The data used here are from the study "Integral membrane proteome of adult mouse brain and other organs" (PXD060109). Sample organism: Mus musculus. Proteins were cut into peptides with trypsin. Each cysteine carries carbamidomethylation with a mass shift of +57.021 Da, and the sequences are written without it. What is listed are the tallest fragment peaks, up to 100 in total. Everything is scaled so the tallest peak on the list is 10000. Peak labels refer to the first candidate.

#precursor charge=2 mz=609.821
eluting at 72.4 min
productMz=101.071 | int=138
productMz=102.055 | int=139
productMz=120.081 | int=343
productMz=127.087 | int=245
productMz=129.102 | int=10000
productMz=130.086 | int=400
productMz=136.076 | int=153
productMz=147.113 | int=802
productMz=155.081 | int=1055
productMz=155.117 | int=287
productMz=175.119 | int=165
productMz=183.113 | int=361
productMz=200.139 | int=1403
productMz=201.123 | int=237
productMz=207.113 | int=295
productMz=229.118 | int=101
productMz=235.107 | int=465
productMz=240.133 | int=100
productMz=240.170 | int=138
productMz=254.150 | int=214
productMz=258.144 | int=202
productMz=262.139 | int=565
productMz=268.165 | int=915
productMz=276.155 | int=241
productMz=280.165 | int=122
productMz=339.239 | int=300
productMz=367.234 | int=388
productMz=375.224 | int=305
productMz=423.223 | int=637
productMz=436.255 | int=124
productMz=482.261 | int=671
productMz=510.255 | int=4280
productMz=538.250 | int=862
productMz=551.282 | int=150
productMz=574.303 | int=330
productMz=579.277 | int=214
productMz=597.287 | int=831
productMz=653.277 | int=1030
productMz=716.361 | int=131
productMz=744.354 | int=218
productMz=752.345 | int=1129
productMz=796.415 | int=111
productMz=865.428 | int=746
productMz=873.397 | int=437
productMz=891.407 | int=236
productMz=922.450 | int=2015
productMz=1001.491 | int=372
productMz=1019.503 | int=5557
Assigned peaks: y1 +K = 147.11, y2 +E = 276.16, y3 +F = 423.22, y4 +D = 538.25, y5 +D = 653.28, y6 +V = 752.35, y7 +L = 865.43, y8 +G = 922.45, y9 +P = 1019.50, y9(2+) = 510.26, y10(2+) +K = 574.30, b2 +AK = 200.14, b8 = 796.42, y1-18 = 129.10, y1-17 = 130.09, y2-18 = 258.14, y9-18 = 1001.49, b2-17 = 183.11, b3-17 = 280.17, internal PG-28 = 127.09, internal PG = 155.08, internal PGL = 268.17, internal PGLV = 367.23, internal PGLVD = 482.26, internal PGLVDD = 597.29, Imm-E = 102.06, Imm-F = 120.08
Assignment: AKPGLVDDFEK (very high)
Mods: none | Molecular formula: C55H87N13O18 | Bond coverage: 10 of 10 | Protein match: ATP synthase peripheral stalk subunit d, mitochondrial (Atp5pd, Q9DCX2) | Residues: 62-72 | Taxon: Mus musculus